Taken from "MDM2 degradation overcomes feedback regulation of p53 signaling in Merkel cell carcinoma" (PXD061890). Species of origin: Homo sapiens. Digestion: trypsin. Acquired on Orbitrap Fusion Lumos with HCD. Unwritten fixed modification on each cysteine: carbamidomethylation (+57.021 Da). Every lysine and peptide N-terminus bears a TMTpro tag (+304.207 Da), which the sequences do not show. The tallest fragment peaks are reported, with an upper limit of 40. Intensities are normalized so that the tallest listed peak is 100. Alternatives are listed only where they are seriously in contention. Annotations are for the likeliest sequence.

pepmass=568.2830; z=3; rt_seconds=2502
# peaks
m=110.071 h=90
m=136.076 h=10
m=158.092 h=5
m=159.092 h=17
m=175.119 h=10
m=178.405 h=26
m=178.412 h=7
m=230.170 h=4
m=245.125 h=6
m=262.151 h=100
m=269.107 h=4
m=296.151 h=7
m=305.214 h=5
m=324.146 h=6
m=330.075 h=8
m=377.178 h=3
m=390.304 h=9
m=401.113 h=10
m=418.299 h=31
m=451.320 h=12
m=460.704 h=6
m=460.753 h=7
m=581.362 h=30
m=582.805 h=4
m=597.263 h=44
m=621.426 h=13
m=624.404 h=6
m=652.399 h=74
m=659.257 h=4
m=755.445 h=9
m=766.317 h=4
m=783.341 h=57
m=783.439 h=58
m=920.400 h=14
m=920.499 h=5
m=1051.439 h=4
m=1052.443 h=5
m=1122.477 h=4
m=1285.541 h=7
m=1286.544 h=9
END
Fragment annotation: imm. H = 110.071, imm. Y = 136.076, y1-NH3 = 158.092, imm. W = 159.092, y1 = 175.119, y2-NH3 = 245.125, y2 = 262.151, internal MH = 269.107, internal HW-CO = 296.151, cleaved tag = 305.214, internal HW = 324.146, y3 = 377.178, a1 = 390.304, b1 = 418.299, y7++ = 460.704, b5++ = 460.753, b2 = 581.362, y5 = 597.263, a3 = 624.404, b3 = 652.399, a4 = 755.445, y6-NH3 = 766.317, y6 = 783.341, b4 = 783.439, y7 = 920.400, b5 = 920.499, y8 = 1051.439, y8 isotope = 1052.443, y9 = 1122.477, y10 = 1285.541, y10 isotope = 1286.544
Proposed peptide: IYAMHWGYDSR
ID confidence: 99%
Other contenders: n/a
Modified residues: only the fixed ones
Elemental formula: C72[13C]7H112N18[15N]2O20S
Matched intensity: 88%
Backbone bonds with an ion: 9 of 10
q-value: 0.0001
Source protein: Guanine nucleotide-binding protein subunit beta-4 (GNB4, Q9HAV0)
Organism: Homo sapiens
Observed mass: 1701.827 Da
Stretches of unproven order: G7-Y8